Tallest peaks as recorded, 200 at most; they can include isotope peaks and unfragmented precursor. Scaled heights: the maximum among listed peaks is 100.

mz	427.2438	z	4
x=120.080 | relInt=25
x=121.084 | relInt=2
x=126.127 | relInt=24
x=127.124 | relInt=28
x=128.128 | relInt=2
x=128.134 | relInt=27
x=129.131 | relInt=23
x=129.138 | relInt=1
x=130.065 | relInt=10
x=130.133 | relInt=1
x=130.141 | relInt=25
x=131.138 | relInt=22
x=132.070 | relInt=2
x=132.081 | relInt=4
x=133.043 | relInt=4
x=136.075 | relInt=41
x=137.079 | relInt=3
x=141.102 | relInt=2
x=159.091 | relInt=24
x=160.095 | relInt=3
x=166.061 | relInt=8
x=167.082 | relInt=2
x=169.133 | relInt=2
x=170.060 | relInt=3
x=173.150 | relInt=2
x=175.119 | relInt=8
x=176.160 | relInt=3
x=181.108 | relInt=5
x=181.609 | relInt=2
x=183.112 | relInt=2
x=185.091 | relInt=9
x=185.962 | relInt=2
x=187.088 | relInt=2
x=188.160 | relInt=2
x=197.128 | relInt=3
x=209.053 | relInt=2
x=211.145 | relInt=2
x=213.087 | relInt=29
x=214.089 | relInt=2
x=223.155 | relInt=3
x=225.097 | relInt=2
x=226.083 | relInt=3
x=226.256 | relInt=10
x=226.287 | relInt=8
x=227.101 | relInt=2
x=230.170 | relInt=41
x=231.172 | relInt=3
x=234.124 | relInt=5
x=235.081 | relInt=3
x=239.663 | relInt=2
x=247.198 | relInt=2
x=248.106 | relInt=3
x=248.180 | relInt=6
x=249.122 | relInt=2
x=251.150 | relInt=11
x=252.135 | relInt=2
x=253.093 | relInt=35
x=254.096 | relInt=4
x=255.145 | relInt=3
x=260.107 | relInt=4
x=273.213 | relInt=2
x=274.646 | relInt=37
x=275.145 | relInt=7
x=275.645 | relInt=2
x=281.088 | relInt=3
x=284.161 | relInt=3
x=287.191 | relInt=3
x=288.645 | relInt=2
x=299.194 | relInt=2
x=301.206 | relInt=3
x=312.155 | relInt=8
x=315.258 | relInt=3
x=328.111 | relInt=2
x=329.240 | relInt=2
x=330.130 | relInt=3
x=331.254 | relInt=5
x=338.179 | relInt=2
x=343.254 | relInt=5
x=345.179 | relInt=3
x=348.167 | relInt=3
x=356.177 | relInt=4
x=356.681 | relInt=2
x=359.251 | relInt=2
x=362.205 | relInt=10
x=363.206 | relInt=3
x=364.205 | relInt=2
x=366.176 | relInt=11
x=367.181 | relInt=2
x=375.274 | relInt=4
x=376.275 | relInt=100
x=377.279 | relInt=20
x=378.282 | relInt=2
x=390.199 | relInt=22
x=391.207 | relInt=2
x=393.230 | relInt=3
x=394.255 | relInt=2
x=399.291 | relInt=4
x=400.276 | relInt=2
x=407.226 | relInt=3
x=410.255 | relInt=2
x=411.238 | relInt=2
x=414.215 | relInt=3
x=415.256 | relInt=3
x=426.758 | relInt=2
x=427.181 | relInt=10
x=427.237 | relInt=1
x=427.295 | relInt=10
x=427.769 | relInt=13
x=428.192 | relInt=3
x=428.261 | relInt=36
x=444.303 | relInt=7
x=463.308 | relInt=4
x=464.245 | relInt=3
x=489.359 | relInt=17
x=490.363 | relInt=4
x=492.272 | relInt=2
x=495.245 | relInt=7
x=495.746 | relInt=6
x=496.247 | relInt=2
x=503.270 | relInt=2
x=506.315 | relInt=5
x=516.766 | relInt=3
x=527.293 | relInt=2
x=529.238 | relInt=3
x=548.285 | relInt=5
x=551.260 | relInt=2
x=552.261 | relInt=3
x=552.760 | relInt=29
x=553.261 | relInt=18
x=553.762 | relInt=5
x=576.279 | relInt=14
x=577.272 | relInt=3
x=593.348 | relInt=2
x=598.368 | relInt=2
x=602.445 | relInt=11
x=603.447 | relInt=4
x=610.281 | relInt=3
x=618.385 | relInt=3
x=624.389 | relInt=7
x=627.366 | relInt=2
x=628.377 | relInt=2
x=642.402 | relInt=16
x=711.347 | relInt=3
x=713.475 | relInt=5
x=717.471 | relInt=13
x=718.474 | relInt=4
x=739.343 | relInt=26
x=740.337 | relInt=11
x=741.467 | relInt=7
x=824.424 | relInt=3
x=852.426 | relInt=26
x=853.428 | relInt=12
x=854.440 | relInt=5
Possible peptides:
* (tmt)-C(cam)WYIHDLLK(tmt) [99%]
Elemental formula: C75[13C]8H126N16[15N]2O18S | Theoretical neutral mass: 1704.9427 Da | Cleavages seen: 8 of 8 | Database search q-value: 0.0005 | Taxon: Homo sapiens | Measured neutral mass: 1704.946 Da | Residues whose order the peaks leave open: none
Ions assigned: 126.127 reporter ion, 127.124 reporter ion, 128.128 reporter ion, 128.134 reporter ion, 129.131 reporter ion, 129.138 reporter ion, 130.133 reporter ion, 130.141 reporter ion, 131.138 reporter ion, 133.043 imm C(cam), 136.075 imm Y, 137.079 imm Y+i, 159.091 imm W, 160.095 imm W+i, 223.155 int(IH-CO), 225.097 int(HD-CO), 230.170 whole tag, 231.172 whole tag+i, 251.150 int(IH), 253.093 int(HD), 254.096 int(HD)+i, 359.251 y_1-NH3, 362.205 a_1, 363.206 a_1+i, 366.176 int(IHD), 367.181 int(IHD)+i, 376.275 y_1, 377.279 y_1+i, 378.282 y_1+2i, 390.199 b_1, 391.207 b_1+i, 414.215 int(YIH), 489.359 y_2, 490.363 y_2+i, 495.245 b_5(2+), 495.746 b_5(2+)+i, 496.247 b_5(2+)+2i, 529.238 int(YIHD), 548.285 a_2, 552.760 b_6(2+), 553.261 b_6(2+)+i, 553.762 b_6(2+)+2i, 576.279 b_2, 602.445 y_3, 603.447 y_3+i, 711.347 a_3, 717.471 y_4, 718.474 y_4+i, 739.343 b_3, 852.426 b_4, 853.428 b_4+i

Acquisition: Biological source: Homo sapiens. Proteins were subjected to digestion with trypsin. For these measurements the instrument was Orbitrap Fusion and fragmentation was done by HCD.